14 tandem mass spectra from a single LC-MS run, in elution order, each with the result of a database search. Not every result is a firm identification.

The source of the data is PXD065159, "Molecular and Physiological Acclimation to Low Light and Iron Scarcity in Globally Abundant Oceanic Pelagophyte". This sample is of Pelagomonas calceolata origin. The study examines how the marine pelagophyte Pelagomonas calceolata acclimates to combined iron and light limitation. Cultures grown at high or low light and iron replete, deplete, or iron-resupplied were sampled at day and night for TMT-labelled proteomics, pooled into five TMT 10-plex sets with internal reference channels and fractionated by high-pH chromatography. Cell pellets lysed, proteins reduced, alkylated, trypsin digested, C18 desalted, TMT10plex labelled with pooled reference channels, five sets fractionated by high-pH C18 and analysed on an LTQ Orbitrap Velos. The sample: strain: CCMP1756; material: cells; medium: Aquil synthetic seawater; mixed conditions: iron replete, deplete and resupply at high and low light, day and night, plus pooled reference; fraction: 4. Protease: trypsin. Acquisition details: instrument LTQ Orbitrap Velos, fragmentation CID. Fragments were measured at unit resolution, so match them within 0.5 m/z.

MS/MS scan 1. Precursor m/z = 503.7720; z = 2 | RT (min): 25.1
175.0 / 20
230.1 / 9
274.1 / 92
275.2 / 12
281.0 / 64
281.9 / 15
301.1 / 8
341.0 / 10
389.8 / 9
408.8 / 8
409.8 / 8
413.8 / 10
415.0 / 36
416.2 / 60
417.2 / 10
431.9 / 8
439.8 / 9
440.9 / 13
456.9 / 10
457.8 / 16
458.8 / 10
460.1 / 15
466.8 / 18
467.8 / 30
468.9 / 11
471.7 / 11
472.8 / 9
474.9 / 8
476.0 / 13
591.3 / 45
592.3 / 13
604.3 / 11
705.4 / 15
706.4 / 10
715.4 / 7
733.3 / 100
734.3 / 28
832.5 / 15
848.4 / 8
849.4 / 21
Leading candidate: (+229.16)-ADTSEVR, probability 70%
Explained peaks: [(175.0, "y1"), (274.1, "y2"), (301.1, "b1"), (416.2, "b2"), (417.2, "b2 iso1"), (591.3, "y5"), (592.3, "y5 iso1"), (604.3, "b4"), (715.4, "b5-H2O"), (733.3, "b5"), (734.3, "b5 iso1"), (832.5, "b6")]

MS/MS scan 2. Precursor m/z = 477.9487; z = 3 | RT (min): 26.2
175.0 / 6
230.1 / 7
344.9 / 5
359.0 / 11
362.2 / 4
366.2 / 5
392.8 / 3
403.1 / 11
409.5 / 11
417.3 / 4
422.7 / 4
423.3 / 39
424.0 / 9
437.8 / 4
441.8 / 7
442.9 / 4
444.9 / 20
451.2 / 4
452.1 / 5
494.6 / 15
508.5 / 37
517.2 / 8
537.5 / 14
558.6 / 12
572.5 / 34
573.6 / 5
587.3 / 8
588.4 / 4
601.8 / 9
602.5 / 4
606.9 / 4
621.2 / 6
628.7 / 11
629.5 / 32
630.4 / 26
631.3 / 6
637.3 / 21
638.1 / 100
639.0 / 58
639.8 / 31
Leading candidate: (+229.16)-EK(+229.16)EAVQNR, probability 45%
Explained peaks: [(175.0, "y1"), (417.3, "y3"), (423.3, "b3^2"), (508.5, "b5^2"), (537.5, "y7^2"), (572.5, "b6^2"), (587.3, "y5"), (588.4, "y5 iso1"), (629.5, "b7^2")]

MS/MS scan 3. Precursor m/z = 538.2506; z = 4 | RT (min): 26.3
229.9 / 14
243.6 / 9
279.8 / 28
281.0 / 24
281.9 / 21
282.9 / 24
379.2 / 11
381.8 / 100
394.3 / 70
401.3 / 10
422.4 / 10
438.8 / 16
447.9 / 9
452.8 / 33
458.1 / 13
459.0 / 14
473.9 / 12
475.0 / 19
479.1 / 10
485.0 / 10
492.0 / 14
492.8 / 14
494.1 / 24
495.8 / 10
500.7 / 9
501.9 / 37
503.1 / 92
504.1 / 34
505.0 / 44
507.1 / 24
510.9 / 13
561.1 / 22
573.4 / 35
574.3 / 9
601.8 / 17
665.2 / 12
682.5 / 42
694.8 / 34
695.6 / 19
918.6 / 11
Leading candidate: (+229.16)-RGDGGDGADDGADGGGYRPR, probability 90%
Calculated mass: 2148.9736 Da
Mass error: -0.1 ppm
Backbone bonds with an ion: 6 of 19
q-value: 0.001
Species: Pelagomonas calceolata
Explained peaks: [(279.8, "b3^2"), (381.8, "y7^2"), (394.3, "b6^2"), (475.0, "y9^2"), (503.1, "y10^2"), (561.1, "y11^2"), (573.4, "b10^2 or y4-H2O"), (601.8, "b11^2"), (682.5, "y14^2"), (694.8, "b13^2")]

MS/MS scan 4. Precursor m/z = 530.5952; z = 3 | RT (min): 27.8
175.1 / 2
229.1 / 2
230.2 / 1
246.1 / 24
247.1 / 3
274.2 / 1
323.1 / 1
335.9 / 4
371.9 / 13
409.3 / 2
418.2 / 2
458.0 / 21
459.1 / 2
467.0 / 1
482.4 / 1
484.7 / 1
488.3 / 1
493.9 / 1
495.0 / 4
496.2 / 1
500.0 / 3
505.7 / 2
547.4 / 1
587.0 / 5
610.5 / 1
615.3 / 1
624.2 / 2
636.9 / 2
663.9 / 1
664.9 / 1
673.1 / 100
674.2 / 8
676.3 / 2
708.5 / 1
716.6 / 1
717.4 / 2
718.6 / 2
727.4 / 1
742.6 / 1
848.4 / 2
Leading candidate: (+229.16)-RLQDGDEEGDAR, probability 98%
Calculated mass: 1588.7644 Da
Mass error: -0.4 ppm
Backbone bonds with an ion: 4 of 11
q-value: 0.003
Species: Pelagomonas calceolata
Explained peaks: [(246.1, "y2"), (371.9, "b4^2"), (458.0, "b6^2"), (587.0, "b8^2"), (673.1, "b10^2"), (676.3, "y6"), (848.4, "y8")]

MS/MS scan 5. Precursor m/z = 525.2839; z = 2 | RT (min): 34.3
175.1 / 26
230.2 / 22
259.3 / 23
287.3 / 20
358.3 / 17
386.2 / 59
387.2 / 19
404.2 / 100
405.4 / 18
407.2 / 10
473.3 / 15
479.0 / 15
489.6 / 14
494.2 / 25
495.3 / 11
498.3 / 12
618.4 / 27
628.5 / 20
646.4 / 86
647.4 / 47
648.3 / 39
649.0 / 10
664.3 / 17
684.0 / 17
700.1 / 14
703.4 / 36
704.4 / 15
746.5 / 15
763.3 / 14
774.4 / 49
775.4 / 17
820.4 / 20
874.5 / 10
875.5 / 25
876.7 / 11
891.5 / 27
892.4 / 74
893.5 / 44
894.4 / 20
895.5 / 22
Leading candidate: (+229.16)-GVMEGATR, probability 90%
Calculated mass: 1048.5538 Da
Mass error: -0.5 ppm
Backbone bonds with an ion: 6 of 7
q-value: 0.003
Species: Pelagomonas calceolata
Explained peaks: [(175.1, "y1"), (259.3, "a1"), (287.3, "b1"), (358.3, "a2"), (386.2, "b2"), (404.2, "y4"), (618.4, "a4"), (646.4, "b4"), (647.4, "b4 iso1"), (664.3, "y6"), (703.4, "b5"), (704.4, "b5 iso1"), (763.3, "y7"), (774.4, "b6"), (775.4, "b6 iso1"), (875.5, "b7"), (876.7, "b7 iso1")]

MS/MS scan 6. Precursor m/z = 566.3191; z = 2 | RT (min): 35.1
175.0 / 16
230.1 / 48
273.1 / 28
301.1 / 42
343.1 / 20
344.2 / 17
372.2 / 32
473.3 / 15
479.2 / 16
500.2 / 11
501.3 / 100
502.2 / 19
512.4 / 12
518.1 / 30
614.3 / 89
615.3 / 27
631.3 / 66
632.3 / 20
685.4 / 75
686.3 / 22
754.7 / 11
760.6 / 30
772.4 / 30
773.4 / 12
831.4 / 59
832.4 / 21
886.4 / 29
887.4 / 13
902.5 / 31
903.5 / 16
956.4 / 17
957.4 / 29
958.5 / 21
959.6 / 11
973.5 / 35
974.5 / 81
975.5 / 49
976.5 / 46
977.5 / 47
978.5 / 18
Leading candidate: (+229.16)-AAELASNAR, probability 99%
Calculated mass: 1130.6247 Da
Mass error: -0.9 ppm
Backbone bonds with an ion: 8 of 8
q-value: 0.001
Species: Pelagomonas calceolata
Explained peaks: [(175.0, "y1"), (273.1, "a1"), (301.1, "b1"), (343.1, "y3-NH3"), (372.2, "b2"), (473.3, "a3"), (500.2, "y5-H2O"), (501.3, "b3"), (502.2, "b3 iso1"), (518.1, "y5"), (614.3, "b4"), (615.3, "b4 iso1"), (631.3, "y6"), (632.3, "y6 iso1"), (685.4, "b5"), (686.3, "b5 iso1"), (760.6, "y7"), (772.4, "b6"), (773.4, "b6 iso1"), (831.4, "y8"), (832.4, "y8 iso1"), (886.4, "b7"), (887.4, "b7 iso1"), (957.4, "b8"), (958.5, "b8 iso1")]

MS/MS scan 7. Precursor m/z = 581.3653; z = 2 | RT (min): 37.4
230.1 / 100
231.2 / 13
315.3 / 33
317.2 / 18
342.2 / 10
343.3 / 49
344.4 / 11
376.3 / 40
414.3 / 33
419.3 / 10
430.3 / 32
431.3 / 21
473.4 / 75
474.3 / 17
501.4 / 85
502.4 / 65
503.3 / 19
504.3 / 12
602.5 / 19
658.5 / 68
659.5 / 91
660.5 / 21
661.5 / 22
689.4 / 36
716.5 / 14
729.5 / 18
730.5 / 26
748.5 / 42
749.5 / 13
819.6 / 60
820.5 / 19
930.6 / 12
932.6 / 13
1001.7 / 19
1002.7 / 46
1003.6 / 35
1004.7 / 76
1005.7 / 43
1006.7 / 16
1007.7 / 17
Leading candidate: (+229.16)-IASTSPK(+229.16), probability 95%
Calculated mass: 1160.7171 Da
Mass error: -0.9 ppm
Backbone bonds with an ion: 6 of 6
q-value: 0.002
Species: Pelagomonas calceolata
Explained peaks: [(315.3, "a1"), (343.3, "b1"), (376.3, "y1"), (414.3, "b2"), (473.4, "y2 or a3"), (501.4, "b3"), (602.5, "b4"), (661.5, "y4"), (689.4, "b5"), (730.5, "y5-H2O"), (748.5, "y5"), (749.5, "y5 iso1"), (819.6, "y6"), (820.5, "y6 iso1")]

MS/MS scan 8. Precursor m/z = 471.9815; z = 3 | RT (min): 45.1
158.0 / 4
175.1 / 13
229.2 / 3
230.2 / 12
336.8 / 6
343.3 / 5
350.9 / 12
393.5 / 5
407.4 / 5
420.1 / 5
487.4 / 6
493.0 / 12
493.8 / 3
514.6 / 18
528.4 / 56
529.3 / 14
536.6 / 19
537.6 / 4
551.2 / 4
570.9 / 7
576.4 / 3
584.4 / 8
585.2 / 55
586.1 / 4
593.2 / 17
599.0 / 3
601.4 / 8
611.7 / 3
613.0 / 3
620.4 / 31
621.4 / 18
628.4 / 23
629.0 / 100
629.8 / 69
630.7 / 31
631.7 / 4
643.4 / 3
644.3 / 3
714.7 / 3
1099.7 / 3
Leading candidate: (+229.16)-LK(+229.16)INGALAR, probability 99%
Calculated mass: 1412.9233 Da
Mass error: -0.5 ppm
Backbone bonds with an ion: 8 of 8
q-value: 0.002
Species: Pelagomonas calceolata
Explained peaks: [(175.1, "y1"), (229.2, "y2-NH3"), (343.3, "b1"), (350.9, "b2^2"), (407.4, "b3^2"), (487.4, "y5"), (493.0, "b5^2"), (528.4, "b6^2"), (536.6, "y8^2"), (585.2, "b7^2"), (601.4, "y6"), (620.4, "b8^2"), (714.7, "y7")]

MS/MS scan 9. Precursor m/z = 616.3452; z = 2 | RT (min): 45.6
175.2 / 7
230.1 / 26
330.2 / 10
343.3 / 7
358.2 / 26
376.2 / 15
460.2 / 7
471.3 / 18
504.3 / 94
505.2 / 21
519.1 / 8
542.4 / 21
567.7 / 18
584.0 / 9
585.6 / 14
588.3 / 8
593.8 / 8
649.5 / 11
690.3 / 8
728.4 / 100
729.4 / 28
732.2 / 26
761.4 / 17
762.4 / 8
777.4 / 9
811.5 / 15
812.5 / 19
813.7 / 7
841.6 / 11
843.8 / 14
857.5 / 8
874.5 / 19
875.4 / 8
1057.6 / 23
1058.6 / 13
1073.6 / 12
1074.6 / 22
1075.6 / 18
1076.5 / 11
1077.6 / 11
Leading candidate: (+229.16)-QLAADITDR, probability 95%
Calculated mass: 1230.6771 Da
Mass error: -1.0 ppm
Backbone bonds with an ion: 6 of 8
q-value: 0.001
Species: Pelagomonas calceolata
Explained peaks: [(175.2, "y1"), (330.2, "a1"), (358.2, "b1"), (471.3, "b2"), (504.3, "y4"), (505.2, "y4 iso1"), (542.4, "b3"), (690.3, "y6"), (728.4, "b5"), (729.4, "b5 iso1"), (761.4, "y7"), (762.4, "y7 iso1"), (841.6, "b6"), (857.5, "y8-NH3"), (874.5, "y8"), (875.4, "y8 iso1"), (1057.6, "b8"), (1058.6, "b8 iso1")]

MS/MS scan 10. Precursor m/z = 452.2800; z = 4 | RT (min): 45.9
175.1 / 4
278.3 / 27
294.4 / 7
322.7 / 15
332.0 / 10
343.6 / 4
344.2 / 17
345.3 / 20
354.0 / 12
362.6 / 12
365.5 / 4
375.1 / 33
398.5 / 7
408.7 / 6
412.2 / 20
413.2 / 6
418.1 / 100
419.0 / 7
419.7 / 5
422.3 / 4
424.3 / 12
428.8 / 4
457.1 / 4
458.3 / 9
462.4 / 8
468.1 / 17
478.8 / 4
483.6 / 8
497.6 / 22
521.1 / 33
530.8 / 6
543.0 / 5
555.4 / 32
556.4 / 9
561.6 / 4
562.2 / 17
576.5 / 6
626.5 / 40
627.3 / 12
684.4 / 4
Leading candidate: (+229.16)-K(+229.16)VHGLEEPLGLR, probability 98%
Calculated mass: 1805.0929 Da
Mass error: -1.1 ppm
Backbone bonds with an ion: 8 of 11
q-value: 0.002
Species: Pelagomonas calceolata
Explained peaks: [(175.1, "y1"), (278.3, "y5^2"), (294.4, "b1^2"), (344.2, "b2^2"), (345.3, "y3"), (375.1, "b6^3"), (412.2, "b3^2 or b7-H2O^3"), (418.1, "b7^3"), (458.3, "y4"), (497.6, "b5^2"), (555.4, "y5"), (556.4, "y5 iso1"), (562.2, "b6^2"), (626.5, "b7^2"), (684.4, "y6")]

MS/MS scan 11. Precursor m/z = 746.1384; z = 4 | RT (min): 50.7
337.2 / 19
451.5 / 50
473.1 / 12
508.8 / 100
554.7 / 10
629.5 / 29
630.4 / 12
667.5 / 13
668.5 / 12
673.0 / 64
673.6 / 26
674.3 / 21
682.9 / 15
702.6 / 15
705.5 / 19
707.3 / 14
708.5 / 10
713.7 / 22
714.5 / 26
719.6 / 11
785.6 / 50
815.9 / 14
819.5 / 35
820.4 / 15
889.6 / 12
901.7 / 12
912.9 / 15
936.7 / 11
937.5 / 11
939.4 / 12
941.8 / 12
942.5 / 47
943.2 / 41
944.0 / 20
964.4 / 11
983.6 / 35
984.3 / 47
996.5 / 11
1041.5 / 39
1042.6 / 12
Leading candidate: (+229.16)-ATRDIDDTSFGNDTAAK(+229.16)DAAQALR, probability 90%
Calculated mass: 2980.5256 Da
Mass error: -0.4 ppm
Backbone bonds with an ion: 6 of 23
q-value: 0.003
Explained peaks: [(451.5, "b6^2"), (508.8, "b7^2"), (629.5, "y6"), (630.4, "y6 iso1"), (673.0, "y11^2"), (673.6, "b4"), (819.5, "b13^2"), (889.6, "y15^2"), (901.7, "b6"), (983.6, "y17^2"), (1041.5, "y18^2")]

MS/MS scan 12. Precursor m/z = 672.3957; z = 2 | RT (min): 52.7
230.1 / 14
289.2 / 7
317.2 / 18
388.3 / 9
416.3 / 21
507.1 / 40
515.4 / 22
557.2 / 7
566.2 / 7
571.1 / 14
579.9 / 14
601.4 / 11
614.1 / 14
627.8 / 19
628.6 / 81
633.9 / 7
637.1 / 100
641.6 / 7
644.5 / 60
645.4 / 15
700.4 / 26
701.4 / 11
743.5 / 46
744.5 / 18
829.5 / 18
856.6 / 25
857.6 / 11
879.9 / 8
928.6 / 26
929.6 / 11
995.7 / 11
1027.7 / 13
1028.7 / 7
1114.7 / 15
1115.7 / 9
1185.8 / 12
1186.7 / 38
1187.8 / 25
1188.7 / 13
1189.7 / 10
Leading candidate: (+229.16)-SVVEVLRQNA, probability 99%
Calculated mass: 1342.7772 Da
Mass error: -0.2 ppm
Backbone bonds with an ion: 8 of 9
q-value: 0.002
Species: Pelagomonas calceolata
Explained peaks: [(289.2, "a1"), (317.2, "b1"), (388.3, "a2"), (416.3, "b2"), (507.1, "b7^2"), (515.4, "b3"), (571.1, "b8^2"), (601.4, "y5"), (644.5, "b4"), (645.4, "b4 iso1"), (700.4, "y6"), (701.4, "y6 iso1"), (743.5, "b5"), (744.5, "b5 iso1"), (829.5, "y7"), (856.6, "b6"), (857.6, "b6 iso1"), (928.6, "y8"), (929.6, "y8 iso1"), (995.7, "b7-NH3"), (1027.7, "y9"), (1028.7, "y9 iso1")]

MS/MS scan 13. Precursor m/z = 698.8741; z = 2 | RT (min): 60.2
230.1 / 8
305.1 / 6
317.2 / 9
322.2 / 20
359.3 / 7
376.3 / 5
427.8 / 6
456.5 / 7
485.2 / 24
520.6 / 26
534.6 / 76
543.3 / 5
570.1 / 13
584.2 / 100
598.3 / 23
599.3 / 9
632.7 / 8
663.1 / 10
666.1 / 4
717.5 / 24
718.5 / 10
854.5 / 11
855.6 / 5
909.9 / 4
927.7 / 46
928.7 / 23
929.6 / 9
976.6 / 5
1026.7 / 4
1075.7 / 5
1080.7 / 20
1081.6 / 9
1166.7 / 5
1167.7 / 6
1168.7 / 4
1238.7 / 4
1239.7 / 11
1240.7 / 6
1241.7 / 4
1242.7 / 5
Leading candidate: (+229.16)-SPESAFGAVFR, probability 55%
Explained peaks: [(305.1, "y2-NH3"), (317.2, "b1"), (322.2, "y2"), (427.8, "y8^2"), (543.3, "b3"), (854.5, "y8"), (855.6, "y8 iso1"), (976.6, "b8"), (1075.7, "b9"), (1080.7, "y10"), (1081.6, "y10 iso1")]

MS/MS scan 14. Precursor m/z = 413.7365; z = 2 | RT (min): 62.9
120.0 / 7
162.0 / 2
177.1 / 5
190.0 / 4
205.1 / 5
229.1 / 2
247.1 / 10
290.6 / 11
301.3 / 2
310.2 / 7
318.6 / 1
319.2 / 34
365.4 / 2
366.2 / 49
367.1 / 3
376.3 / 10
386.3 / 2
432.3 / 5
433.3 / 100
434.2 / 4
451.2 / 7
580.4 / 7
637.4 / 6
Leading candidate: no confident match